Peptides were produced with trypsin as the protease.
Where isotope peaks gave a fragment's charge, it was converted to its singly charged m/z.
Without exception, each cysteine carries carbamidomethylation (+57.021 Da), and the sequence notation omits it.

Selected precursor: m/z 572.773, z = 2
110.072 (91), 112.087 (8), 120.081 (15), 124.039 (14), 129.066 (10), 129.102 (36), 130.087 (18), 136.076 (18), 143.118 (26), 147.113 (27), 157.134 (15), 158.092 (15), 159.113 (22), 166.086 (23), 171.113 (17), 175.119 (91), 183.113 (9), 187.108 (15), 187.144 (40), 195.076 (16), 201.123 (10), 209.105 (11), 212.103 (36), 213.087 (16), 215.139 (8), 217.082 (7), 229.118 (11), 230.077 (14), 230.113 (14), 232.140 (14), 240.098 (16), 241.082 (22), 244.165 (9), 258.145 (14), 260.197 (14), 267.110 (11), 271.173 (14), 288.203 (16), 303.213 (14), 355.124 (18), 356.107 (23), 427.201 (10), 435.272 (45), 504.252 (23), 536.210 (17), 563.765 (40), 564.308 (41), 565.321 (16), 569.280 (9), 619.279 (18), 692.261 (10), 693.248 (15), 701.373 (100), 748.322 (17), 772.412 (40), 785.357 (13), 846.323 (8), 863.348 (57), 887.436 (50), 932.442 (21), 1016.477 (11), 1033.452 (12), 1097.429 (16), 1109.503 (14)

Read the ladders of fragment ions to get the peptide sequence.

For the precursor at m/z 572.773 in charge state 2+, the neutral mass is 1143.531 Da.

y ions: C-terminus first, starting mass water plus a proton (19.018):
y1 175.119: +156.101 = R
y2 288.203: +113.084 = L/I
y3 435.272: +147.069 = F
y4 564.308: +129.036 = E
y5 701.373: +137.065 = H
y6 772.412: +71.039 = A
y7 887.436: +115.024 = D
y8 1016.477: +129.041 = E
Final y -> MH+: 128.06 = Q

The matched peptide is QEDAHEFLR, calculated mass 1143.531 Da. Caveat: nothing in these steps tells L from I.

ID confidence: 0.99
Annotation:
175.12	y1
288.20	y2
435.27	y3
564.31	y4
701.37	y5
772.41	y6
887.44	y7
1016.48	y8
158.09	y1-NH3
271.17	y2-NH3
240.10	b2-H2O
241.08	b2-NH3
355.12	b3-H2O
356.11	b3-NH3
692.26	b6-H2O
693.25	b6-NH3
230.11	a2
563.77	parent-H2O 2+
209.11	int(AH)
267.11	int(HE)
110.07	imm(H)
112.09	imm(R-NH3)
120.08	imm(F)